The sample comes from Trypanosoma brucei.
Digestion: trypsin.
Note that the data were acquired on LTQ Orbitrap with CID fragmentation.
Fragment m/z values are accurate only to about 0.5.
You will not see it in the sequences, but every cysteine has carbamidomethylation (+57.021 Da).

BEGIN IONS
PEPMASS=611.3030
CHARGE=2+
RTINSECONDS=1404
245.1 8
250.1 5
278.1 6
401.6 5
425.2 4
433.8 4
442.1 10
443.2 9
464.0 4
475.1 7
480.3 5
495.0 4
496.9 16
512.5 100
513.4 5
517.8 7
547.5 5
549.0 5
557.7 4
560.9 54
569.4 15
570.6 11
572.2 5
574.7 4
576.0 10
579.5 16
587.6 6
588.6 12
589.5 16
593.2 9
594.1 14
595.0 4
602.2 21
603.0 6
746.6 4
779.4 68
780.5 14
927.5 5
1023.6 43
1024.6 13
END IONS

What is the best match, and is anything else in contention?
{"TPPM(ox)PLGSSYR": "almost certain, 99%"}

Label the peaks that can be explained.
y4 or y9++ (512.5), y7 (779.4), y10++ (560.9), y9 (1023.6), precursor-H2O++ (602.2), y5 (569.4), y7 13C (780.5), y9 13C (1024.6), b3-H2O (278.1), y8++ (464.0)

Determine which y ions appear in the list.
y5, y7, y8, y9 and y10.

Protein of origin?
La protein (Tb10.70.5360, Q38C07), residues 209 to 219.

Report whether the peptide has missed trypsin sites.
It has none.